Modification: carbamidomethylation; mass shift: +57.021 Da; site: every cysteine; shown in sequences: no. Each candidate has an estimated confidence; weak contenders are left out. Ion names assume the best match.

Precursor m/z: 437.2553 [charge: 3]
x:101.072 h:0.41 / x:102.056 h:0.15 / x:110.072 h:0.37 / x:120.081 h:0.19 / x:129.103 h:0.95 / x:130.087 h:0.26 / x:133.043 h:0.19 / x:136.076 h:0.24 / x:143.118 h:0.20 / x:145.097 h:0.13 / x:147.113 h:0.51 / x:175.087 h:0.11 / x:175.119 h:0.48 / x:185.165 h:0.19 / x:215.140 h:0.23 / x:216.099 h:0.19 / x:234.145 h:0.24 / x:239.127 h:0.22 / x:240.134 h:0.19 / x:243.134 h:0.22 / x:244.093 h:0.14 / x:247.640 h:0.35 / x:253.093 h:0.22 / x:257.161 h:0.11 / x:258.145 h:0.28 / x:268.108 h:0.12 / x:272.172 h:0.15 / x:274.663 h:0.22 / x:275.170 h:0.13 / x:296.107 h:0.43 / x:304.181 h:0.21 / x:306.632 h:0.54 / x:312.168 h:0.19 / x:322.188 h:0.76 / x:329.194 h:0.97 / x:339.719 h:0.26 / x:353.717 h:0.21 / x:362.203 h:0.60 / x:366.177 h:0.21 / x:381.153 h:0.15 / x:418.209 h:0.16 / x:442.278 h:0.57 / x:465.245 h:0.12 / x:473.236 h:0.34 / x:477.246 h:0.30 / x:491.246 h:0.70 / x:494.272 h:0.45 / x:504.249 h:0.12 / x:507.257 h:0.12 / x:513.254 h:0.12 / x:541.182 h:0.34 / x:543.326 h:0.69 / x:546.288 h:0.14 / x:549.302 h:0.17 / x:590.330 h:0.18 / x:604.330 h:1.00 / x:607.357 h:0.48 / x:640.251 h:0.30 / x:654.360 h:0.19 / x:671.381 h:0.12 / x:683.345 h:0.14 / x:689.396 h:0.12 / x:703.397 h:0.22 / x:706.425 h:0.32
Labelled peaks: 101.072 [imm. Q], 102.056 [imm. E], 110.072 [imm. H], 129.103 [y1-H2O], 130.087 [y1-NH3], 147.113 [y1], 239.127 [b4-NH3^2+], 247.640 [b4^2+], 257.161 [y2-H2O], 258.145 [y2-NH3], 275.170 [y2], 304.181 [b5^2+], 353.717 [b6^2+], 362.203 [y3], 366.177 [internal LHD], 465.245 [internal HDLV], 473.236 [y4-H2O], 477.246 [b4-NH3], 491.246 [y4], 494.272 [b4], 590.330 [b5-NH3], 604.330 [y5], 607.357 [b5], 689.396 [b6-NH3], 703.397 [y6], 706.425 [b6]
Ranked matches: {"KLHDLVIESQK": "99%"}
Modifications: none
Error: +3.0 ppm
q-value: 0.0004
Observed mass: 1308.744 Da
Order taken from the database: K1-D4

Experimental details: Sampled organism(s): Actinia fragacea. Experimental condition: extract: SDT buffer protein extract, trypsin digest. Cleavage enzyme: trypsin. Spectra were acquired by HCD fragmentation; the instrument was Q Exactive HF.